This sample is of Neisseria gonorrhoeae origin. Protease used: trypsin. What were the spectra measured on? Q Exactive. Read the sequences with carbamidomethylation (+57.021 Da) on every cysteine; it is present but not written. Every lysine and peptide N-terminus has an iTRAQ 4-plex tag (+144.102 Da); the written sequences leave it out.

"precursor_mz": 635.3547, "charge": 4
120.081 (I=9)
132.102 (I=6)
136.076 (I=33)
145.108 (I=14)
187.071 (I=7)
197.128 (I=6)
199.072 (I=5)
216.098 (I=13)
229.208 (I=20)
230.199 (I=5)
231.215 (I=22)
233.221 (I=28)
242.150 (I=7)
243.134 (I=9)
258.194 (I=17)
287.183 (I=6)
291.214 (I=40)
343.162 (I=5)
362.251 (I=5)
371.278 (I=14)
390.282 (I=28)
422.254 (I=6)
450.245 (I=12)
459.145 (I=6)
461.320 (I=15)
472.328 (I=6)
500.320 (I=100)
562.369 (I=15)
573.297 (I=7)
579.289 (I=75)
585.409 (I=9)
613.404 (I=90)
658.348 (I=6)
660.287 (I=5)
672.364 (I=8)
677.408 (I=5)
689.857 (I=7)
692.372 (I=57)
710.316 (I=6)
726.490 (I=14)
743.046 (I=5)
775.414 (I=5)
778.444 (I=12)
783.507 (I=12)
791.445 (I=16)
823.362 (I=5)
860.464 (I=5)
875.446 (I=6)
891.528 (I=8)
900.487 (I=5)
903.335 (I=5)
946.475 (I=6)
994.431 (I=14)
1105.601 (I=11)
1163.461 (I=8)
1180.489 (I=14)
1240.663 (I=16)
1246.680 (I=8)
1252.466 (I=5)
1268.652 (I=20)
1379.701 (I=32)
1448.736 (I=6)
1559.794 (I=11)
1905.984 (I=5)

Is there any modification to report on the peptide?
No modification to report.

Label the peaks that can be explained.
ion	m/z
Y immonium	136.076
intact tag	145.108
b2	287.183
y1	291.214
internal LDN	343.162
y2	390.282
a3	422.254
b3	450.245
y3	461.320
y4	562.369
b4	579.289
b5	692.372
y6	778.444
b6	791.445
b7-H2O	860.464
y7	891.528

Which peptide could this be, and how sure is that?
  AAYEIVSQLDNVSILTDTAVK	secure

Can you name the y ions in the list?
y1, y2, y3, y4, y6 and y7.

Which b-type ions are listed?
b2, b3, b4, b5 and b6.